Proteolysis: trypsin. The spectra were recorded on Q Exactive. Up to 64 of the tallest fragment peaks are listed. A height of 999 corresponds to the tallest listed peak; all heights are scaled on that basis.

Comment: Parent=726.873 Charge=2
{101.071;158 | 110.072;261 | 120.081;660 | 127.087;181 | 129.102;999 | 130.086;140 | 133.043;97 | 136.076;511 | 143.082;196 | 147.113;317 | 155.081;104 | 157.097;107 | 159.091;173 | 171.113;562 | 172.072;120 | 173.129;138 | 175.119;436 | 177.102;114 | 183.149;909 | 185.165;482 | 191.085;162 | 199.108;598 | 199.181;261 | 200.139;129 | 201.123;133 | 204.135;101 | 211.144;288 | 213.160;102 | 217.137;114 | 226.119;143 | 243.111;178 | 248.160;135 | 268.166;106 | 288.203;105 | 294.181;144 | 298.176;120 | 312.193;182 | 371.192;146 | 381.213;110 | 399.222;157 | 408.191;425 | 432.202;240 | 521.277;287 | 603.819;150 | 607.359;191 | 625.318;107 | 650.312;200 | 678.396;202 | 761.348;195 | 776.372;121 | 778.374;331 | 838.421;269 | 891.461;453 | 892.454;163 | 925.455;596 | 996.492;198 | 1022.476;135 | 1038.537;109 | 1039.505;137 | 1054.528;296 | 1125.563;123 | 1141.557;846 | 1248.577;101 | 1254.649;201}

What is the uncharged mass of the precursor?
1451.731 Da, where the mass equals 2 times (m/z − 1.00728).

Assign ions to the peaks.
147.113,y1 +K
248.160,y2 +T
408.191,y3 +C(cam)
521.277,y4 +L
650.312,y5 +E
778.374,y6 +Q
891.461,y7 +L
1054.528,y8 +Y
1141.557,y9 +S
1254.649,y10 +I
199.108,b2 +TP
312.193,b3 +I
399.222,b4 +S
129.102,y1-H2O
130.086,y1-NH3
761.348,y6-NH3
294.181,b3-H2O
381.213,b4-H2O
171.113,a2
298.176,PIS internal
371.192,LQE internal
101.071,imm Q
133.043,imm C(cam)
136.076,imm Y

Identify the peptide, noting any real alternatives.
TPISYLQELC(cam)TK (0.99)

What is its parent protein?
DRBM domain-containing protein (DPMN_064715, A0A9D4CCQ2), residues 9 to 20.